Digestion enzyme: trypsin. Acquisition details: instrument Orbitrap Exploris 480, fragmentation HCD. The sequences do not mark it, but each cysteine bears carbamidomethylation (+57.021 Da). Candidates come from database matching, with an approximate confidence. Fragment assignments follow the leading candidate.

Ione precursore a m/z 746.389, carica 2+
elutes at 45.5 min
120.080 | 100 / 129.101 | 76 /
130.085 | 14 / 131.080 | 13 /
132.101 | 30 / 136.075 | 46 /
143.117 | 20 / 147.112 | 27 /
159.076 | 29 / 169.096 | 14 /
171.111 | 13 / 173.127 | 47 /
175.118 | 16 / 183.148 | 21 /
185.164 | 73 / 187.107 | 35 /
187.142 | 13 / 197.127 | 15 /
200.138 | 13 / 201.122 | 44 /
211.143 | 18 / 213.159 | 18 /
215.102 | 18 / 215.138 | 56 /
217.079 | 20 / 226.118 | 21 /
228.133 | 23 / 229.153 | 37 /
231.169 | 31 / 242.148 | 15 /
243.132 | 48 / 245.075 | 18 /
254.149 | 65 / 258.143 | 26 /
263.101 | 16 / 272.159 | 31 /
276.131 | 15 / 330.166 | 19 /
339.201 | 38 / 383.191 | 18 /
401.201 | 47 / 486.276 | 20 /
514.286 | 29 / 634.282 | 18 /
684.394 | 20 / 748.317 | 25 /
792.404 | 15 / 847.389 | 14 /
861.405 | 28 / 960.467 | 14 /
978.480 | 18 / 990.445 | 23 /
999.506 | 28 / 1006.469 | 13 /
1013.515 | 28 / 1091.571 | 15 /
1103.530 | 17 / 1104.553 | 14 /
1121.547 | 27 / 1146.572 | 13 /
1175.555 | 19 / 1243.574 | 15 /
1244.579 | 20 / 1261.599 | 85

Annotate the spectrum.
132.101 is y1; 231.169 is y2; 978.480 is y8; 1091.571 is y9; 159.076 is b2; 272.159 is b3; 401.201 is b4; 514.286 is b5; 999.506 is b9; 1146.572 is b10; 1261.599 is b11; 213.159 is y2-H2O; 960.467 is y8-H2O; 254.149 is b3-H2O; 383.191 is b4-H2O; 1244.579 is b11-NH3; 131.080 is a2; 330.166 is int. SLE; 120.080 is Imm-F

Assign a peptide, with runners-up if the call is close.
  ASLELNNKEFDVL - firm, 99%

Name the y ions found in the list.
y1, y2, y8 and y9.

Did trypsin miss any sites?
Missed after K8; count 1.